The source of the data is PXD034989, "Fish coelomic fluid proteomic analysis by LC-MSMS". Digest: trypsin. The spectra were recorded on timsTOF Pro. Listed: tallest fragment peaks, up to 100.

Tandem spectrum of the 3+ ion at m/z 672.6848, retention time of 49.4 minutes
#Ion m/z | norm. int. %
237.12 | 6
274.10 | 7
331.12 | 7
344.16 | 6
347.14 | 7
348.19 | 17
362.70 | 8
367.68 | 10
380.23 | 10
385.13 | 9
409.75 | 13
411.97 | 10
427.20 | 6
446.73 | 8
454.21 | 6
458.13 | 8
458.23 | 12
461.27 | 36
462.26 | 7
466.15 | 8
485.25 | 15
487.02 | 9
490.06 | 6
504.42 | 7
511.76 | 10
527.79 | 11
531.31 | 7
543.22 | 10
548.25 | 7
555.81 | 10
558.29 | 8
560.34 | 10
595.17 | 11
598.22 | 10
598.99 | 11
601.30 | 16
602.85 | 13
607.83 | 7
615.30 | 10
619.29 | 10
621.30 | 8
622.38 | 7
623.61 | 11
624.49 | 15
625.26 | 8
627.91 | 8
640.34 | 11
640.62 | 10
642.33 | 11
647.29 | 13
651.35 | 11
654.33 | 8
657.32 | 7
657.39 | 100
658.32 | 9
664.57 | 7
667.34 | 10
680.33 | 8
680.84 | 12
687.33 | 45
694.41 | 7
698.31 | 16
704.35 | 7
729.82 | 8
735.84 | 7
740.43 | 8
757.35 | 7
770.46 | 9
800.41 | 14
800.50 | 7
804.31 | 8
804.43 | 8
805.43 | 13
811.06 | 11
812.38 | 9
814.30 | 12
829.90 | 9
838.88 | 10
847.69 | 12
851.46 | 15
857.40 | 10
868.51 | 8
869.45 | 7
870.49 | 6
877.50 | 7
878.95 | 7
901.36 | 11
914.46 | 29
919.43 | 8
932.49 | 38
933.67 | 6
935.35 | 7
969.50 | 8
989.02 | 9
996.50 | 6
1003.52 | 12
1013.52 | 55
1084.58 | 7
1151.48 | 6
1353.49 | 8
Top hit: GKGDETVLNVAQM(ox)PVLSNK, probability 99%
Monoisotopic mass: 2015.0357 Da
Precursor mass error: -1.6 ppm
Explained intensity: 38%
Peak assignments: 347.14: int. AQM(ox), 348.19: y3, 458.23: y8-NH3^2, 461.27: y4, 560.34: y5, 651.35: precursor-CH4SO^3, 657.39: y6, 680.33: b13^2, 680.84: b13^2 iso1, 687.33: b7, 740.43: y7-CH4SO, 800.41: b8, 804.43: y7, 869.45: b17-H2O^2, 878.95: y16-NH3^2, 914.46: b9, 932.49: y8, 996.50: b10-NH3, 1003.52: y9, 1013.52: b10, 1084.58: b11